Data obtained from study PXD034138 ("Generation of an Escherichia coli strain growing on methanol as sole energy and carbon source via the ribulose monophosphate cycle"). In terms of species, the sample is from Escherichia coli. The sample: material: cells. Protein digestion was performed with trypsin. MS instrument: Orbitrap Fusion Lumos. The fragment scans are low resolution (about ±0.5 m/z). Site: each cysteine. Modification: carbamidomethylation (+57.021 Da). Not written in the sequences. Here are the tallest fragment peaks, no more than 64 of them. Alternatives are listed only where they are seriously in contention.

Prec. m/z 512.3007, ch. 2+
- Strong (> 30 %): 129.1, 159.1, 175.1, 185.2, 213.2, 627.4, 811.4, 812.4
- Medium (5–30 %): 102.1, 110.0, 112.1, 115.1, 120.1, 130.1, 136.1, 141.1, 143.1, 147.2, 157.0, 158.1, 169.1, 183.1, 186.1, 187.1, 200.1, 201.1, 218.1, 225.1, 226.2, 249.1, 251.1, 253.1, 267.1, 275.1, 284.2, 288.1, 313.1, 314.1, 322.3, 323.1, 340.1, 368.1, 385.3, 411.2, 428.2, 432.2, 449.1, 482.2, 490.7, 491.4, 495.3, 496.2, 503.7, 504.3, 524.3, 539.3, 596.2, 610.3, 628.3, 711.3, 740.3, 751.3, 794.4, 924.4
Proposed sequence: VIALDSHIR
How sure: almost certain
Modifications: none
Elemental formula: C45H78N14O13
Error: -0.4 ppm
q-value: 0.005
Observed mass: 1022.587 Da
Order not shown by the fragments: D5-H7
Peak identities:
  110.0 imm(H)
  157.0 y1-H2O
  158.1 y1-NH3
  175.1 y1
  185.2 a2
  213.2 b2
  284.2 b3
  288.1 y2
  314.1 y5^2
  610.3 y5-NH3
  627.4 y5
  628.3 y5 iso1
  740.3 y6
  811.4 y7
  812.4 y7 iso1
  924.4 y8